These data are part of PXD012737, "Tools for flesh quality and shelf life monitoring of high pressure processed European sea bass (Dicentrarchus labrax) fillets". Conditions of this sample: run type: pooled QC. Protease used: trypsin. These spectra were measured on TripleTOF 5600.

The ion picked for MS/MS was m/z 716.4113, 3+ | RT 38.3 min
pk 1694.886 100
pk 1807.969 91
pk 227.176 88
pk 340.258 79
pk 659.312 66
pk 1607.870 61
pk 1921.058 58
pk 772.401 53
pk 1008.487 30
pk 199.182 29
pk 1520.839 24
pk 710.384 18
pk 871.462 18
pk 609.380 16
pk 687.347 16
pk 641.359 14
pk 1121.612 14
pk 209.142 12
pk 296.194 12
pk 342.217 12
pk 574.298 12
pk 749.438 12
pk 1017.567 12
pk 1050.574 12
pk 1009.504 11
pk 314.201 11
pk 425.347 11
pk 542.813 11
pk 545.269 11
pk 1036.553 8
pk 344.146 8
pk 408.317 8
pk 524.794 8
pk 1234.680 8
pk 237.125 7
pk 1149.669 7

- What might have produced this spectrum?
    ILLLSSTGQLLHVIGGPESGR - secure

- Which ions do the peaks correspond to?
  * 199.182 = a2
* 227.176 = b2
* 340.258 = b3
* 545.269 = y5
* 659.312 = y7
* 710.384 = y14++
* 772.401 = y8
* 871.462 = y9
* 1017.567 = y20++
* 1121.612 = y11
* 1234.680 = y12
* 1520.839 = y15
* 1607.870 = y16
* 1694.886 = y17
* 1807.969 = y18
* 1921.058 = y19

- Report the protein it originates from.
  NHL repeat-containing protein 2 (A0A8C4DE57), residues 243 to 263; it is shared, with other genes numbering 5.

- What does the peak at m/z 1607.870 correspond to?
  The peak at m/z 1607.870 is y16: the last 16 residues (STGQLLHVIGGPESGR), charge 1+.

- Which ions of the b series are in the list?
  b2 and b3.